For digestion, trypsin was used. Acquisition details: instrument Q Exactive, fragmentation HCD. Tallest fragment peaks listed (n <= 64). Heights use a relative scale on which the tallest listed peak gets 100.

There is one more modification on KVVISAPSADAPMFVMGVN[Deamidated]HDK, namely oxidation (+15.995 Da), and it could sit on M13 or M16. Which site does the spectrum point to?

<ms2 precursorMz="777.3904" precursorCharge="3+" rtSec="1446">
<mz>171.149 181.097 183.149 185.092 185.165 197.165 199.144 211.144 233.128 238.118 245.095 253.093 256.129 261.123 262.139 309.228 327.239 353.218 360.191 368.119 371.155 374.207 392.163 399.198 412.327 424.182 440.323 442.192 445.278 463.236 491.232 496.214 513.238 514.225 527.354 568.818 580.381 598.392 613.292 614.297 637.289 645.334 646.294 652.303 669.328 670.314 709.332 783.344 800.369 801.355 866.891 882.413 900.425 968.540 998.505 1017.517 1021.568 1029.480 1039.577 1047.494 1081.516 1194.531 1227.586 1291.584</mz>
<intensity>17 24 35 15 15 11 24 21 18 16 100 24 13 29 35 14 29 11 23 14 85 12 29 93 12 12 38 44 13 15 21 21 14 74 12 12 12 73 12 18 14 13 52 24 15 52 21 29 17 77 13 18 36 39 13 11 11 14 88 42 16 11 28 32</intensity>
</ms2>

The site turns out to be M13: KVVISAPSADAPM[Oxidation]FVMGVN[Deamidated]HDK. The fragment evidence, y7 at 801.355, y8 at 900.425 and y9 at 1047.494, agrees with M13 but not with M16.

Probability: 0.98
Identified fragments:
mz,ion
171.149,internal-VV-CO
185.092,internal-PS
199.144,internal-VV
211.144,b2-NH3
238.118,internal-SAP-H2O
245.095,internal-PM[Oxidation]
253.093,internal-N[Deamidated]H
256.129,internal-SAP
262.139,y2
309.228,b3-H2O
327.239,b3
368.119,internal-N[Deamidated]HD
371.155,internal-PSAD
392.163,internal-PM[Oxidation]F
399.198,y3
412.327,a4
440.323,b4
442.192,internal-PSADA
491.232,internal-PM[Oxidation]FV
496.214,y4-H2O
514.225,y4
527.354,b5
568.818,b12++
580.381,b6-H2O
598.392,b6
613.292,y5
614.297,y11-CH4SO++
637.289,y11-H2O++
646.294,y11++
652.303,y6-H2O
670.314,y6
783.344,y7-H2O
801.355,y7
866.891,y16++
882.413,y8-H2O
900.425,y8
968.540,b10
1021.568,b11-H2O
1029.480,y9-H2O
1039.577,b11
1047.494,y9
1194.531,y10
1227.586,y11-CH4SO
1291.584,y11